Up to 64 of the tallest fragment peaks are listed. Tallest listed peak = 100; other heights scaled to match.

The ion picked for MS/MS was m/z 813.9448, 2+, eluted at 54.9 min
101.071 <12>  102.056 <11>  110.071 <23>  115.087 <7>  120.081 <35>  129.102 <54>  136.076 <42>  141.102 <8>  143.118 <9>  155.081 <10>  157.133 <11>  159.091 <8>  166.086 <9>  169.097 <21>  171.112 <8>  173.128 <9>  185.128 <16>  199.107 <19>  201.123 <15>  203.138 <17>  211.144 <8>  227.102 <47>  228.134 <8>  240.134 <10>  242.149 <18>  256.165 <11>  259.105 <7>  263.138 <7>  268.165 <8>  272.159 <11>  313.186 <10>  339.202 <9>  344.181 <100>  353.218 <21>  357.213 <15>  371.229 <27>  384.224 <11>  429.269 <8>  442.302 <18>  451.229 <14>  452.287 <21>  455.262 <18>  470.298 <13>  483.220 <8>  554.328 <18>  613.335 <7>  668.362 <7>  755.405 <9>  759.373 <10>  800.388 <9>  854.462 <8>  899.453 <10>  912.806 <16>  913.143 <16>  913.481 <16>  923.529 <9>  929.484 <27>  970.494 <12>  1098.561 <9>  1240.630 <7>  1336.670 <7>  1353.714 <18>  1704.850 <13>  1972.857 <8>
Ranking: {"AALQAVNSVQSGNLALA": "very likely"}
Calculated mass: 1625.8737 Da
Intensity explained: 17%
Bonds covered: 10 of 16
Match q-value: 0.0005
Protein: Polypyrimidine tract-binding protein 1 (Ptbp1, P17225)
Taxon: Mus musculus
Interpreted peaks: 554.328 [b6]; 455.262 [b5]; 1353.714 [b14]; 203.138 [y2]; 185.128 [y2-H2O]; 101.071 [Q immonium]; 256.165 [b3]; 384.224 [b4]; 755.405 [b8]; 854.462 [b9]; 115.087 [a2]; 1240.630 [b13]; 668.362 [b7]; 1336.670 [b14-NH3]

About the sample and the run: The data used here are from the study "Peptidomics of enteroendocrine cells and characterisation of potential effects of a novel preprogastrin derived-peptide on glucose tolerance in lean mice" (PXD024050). The origin of the sample is Mus musculus. The peptides were measured without protease digestion. The measurements were made on Q Exactive.